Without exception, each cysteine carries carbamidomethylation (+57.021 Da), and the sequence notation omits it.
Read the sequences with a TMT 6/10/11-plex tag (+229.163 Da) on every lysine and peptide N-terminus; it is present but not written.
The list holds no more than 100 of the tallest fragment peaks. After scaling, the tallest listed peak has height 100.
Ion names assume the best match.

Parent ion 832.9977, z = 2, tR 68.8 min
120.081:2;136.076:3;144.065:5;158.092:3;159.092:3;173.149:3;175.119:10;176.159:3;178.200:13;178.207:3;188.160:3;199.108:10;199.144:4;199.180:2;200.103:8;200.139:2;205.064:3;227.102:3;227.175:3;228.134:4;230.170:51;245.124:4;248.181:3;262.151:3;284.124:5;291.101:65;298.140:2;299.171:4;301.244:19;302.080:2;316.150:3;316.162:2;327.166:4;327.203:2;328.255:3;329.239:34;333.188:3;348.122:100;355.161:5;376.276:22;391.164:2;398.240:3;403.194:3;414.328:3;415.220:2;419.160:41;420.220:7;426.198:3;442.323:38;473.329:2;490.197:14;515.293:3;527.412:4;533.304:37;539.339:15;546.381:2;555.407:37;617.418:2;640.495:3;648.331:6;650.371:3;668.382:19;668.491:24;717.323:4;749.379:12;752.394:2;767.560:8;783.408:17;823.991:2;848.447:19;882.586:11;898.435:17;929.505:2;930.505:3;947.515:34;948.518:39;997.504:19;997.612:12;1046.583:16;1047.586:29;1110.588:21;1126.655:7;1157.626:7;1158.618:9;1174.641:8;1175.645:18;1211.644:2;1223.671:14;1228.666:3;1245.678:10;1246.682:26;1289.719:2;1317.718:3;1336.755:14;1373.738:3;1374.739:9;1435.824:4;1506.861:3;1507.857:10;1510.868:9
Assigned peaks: [(230.170, "whole tag"), (442.323, "b2"), (555.407, "b3"), (329.239, "b1"), (668.491, "b4"), (376.276, "y1"), (1110.588, "y7"), (668.382, "y3"), (301.244, "a1"), (997.504, "y6"), (783.408, "y4"), (898.435, "y5"), (539.339, "y2"), (1223.671, "y8"), (1336.755, "y9"), (997.612, "b7"), (882.586, "b6"), (767.560, "b5"), (1126.655, "b8"), (527.412, "a3"), (414.328, "a2"), (136.076, "imm Y"), (650.371, "y3-H2O"), (640.495, "a4"), (1289.719, "b9"), (823.991, "p-H2O^2")]
Assignment: VLLLVDDEYK
Match confidence: 99%
Modifications: only the fixed ones; Formula: C72[13C]8H131N13[15N]2O22; Calculated monoisotopic mass: 1663.9802 Da; Bonds covered: 9 of 9; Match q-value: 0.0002; Organism: Mus musculus; Precursor neutral mass: 1663.981 Da; Order not fixed by the main ion series: none

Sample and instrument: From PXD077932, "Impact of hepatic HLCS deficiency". The sample under study is from Mus musculus. Experimental condition: run type: fraction series; material: liver; genotype: Hlcs floxed; time: 24 h fasted; tmt mix: eGFP-injected control and iCre-injected Hlcs liver knockout; fraction: 10. The proteins had been digested by trypsin. Peptides were fragmented with HCD and the spectra were recorded on Orbitrap Fusion Lumos.